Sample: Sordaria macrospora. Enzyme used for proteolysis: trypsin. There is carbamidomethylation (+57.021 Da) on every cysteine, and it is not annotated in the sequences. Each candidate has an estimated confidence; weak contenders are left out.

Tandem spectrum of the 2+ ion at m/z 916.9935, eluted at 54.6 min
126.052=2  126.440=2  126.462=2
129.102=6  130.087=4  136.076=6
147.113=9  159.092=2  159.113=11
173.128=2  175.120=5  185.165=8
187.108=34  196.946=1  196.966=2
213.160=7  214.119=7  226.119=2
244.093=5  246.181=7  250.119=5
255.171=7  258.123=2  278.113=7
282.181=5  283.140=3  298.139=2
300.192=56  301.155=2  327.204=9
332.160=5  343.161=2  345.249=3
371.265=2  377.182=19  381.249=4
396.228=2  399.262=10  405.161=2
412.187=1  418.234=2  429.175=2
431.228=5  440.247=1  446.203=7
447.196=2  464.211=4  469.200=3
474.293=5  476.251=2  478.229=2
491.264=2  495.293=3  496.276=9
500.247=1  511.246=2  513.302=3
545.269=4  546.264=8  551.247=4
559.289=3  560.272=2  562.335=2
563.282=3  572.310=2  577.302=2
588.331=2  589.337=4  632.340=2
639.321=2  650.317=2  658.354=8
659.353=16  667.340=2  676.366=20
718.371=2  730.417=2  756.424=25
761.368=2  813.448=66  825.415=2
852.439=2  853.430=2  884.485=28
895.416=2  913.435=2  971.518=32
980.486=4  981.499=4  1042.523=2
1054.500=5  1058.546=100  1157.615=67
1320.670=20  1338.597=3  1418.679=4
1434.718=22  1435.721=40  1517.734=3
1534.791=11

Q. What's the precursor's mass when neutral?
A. 1831.972 Da [(m/z − 1.00728) × 2].

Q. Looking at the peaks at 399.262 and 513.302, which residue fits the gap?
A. The distance between the peaks is 114.040, which fits the residue mass of asparagine (N), 114.043.

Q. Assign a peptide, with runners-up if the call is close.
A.
- SVIVNYVSSAGPANEVVK (0.99)

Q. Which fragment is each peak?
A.
- y1, 147.11
- y2, 246.18
- y3, 345.25
- y4, 474.29
- y5, 588.33
- y7, 756.42
- y8, 813.45
- y9, 884.49
- y10, 971.52
- y11, 1058.55
- y12, 1157.62
- y13, 1320.67
- y14, 1434.72
- b2, 187.11
- b3, 300.19
- b4, 399.26
- b5, 513.30
- b6, 676.37
- y1-H2O, 129.10
- y1-NH3, 130.09
- b3-H2O, 282.18
- b4-H2O, 381.25
- b5-H2O, 495.29
- b5-NH3, 496.28
- b6-H2O, 658.35
- a2, 159.11
- a4, 371.27
- int. VI-CO, 185.17
- int. VI, 213.16
- int. VN, 214.12
- int. AGP, 226.12
- int. NE, 244.09
- int. NY-CO, 250.12
- int. NY, 278.11
- int. PAN, 283.14
- int. IVN, 327.20
- int. NEV, 343.16
- int. VNY, 377.18
- int. NYVS, 464.21
- int. VNYV, 476.25
- Imm-Y, 136.08

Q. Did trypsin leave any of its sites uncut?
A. There are none.

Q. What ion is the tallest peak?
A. The ion y11 accounts for m/z 1058.546: the last 11 residues (SSAGPANEVVK), charge 1+.

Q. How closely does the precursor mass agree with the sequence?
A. We calculate m/z 916.9913, so the error is +2.4 ppm.